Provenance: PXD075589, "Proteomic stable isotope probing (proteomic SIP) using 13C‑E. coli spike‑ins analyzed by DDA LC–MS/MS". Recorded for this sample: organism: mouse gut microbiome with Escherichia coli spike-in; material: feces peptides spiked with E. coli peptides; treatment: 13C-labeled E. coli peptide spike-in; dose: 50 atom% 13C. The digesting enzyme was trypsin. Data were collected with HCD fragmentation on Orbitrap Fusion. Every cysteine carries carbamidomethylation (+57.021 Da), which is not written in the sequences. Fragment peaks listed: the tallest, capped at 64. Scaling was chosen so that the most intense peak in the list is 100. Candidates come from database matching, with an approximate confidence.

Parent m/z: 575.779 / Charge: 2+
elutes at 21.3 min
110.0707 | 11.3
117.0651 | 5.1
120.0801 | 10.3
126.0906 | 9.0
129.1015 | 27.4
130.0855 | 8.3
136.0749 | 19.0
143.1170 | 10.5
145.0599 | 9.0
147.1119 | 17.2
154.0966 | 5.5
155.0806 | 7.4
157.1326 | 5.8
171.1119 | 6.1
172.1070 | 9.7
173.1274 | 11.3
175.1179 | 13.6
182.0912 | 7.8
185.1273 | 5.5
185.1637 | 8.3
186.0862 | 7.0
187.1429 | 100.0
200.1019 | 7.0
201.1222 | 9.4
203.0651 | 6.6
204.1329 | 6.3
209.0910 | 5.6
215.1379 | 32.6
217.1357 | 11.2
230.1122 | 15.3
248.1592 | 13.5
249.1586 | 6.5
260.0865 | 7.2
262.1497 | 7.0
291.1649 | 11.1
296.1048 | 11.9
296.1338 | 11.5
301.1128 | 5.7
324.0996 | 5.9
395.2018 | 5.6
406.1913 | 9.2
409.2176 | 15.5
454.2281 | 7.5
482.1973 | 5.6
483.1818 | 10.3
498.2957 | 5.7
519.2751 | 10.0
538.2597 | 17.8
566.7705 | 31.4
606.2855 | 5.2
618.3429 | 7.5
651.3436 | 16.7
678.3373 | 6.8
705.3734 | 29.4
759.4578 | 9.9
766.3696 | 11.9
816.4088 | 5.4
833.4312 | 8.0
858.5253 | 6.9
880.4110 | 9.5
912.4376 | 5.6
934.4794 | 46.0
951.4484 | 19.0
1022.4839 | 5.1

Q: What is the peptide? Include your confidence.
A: QAANDLEFSR
Posterior probability: 0.99
Alternative assignments: nothing close

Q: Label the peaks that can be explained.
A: [(566.7705, "precursor-18^2"), (951.4484, "y8"), (538.2597, "y4"), (651.3436, "y5"), (409.2176, "y3"), (175.1179, "y1"), (766.3696, "y6"), (483.1818, "b5-17"), (120.0801, "F immonium"), (172.1070, "a2"), (880.4110, "y7"), (182.0912, "b2-18"), (200.1019, "b2"), (262.1497, "y2"), (301.1128, "internal AND"), (482.1973, "b5-18"), (1022.4839, "y9")]

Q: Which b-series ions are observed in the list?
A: b2.

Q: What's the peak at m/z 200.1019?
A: The peak at m/z 200.1019 is the ion b2, which here means the first 2 residues (QA), charge 1+.

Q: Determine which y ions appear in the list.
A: y1, y2, y3, y4, y5, y6, y7, y8 and y9.